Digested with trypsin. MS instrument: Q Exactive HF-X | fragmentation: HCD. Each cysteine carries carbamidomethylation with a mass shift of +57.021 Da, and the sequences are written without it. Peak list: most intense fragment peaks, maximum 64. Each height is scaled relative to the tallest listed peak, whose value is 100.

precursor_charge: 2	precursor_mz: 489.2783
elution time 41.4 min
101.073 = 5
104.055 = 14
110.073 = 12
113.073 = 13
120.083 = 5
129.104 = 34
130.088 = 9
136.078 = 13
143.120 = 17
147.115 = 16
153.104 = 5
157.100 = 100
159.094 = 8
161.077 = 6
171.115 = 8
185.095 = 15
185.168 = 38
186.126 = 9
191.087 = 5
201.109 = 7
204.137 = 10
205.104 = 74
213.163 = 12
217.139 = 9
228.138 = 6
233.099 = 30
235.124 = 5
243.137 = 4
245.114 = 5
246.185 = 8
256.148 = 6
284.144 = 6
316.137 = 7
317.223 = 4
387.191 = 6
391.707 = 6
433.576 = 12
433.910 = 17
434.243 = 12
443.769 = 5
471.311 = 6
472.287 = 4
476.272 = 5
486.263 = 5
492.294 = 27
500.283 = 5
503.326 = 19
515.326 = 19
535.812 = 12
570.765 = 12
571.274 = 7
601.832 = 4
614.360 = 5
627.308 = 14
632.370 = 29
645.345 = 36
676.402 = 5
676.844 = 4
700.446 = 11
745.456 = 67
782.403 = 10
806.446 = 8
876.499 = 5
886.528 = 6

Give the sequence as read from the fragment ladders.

With a charge of 2+, the precursor at m/z 489.2783 amounts to 976.542 Da as a neutral molecule.

y series, reading in from the C-terminus, initial value water plus a proton (19.018):
y1 147.115: +128.097 = K
y2 246.185: +99.070 = V
y? 503.326: +257.141 = a gap that could be E + K, or R + T
y? 632.370: +129.044 = E
y? 745.456: +113.086 = L/I
y? 876.499: +131.043 = M
From: last y ion; to: whole peptide (MH+); difference: 101.05 = T

What the steps support is TMLE<gap 257.141>VK; they leave the rest open. Mass does not tell L from I, so L stands for either.

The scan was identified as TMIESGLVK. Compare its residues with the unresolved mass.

- SGL: calculated 257.138, observed 257.141
Total: 976.526 Da calculated, 976.542 Da from the precursor.

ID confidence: 99%
Fragment matches: 104.055 [imm(M)], 129.104 [y_1-H2O], 130.088 [y_1-NH3], 147.115 [y_1], 205.104 [a_2], 233.099 [b_2], 246.185 [y_2], 387.191 [int IESG], 503.326 [y_5], 614.360 [y_6-H2O], 632.370 [y_6], 745.456 [y_7], 876.499 [y_8]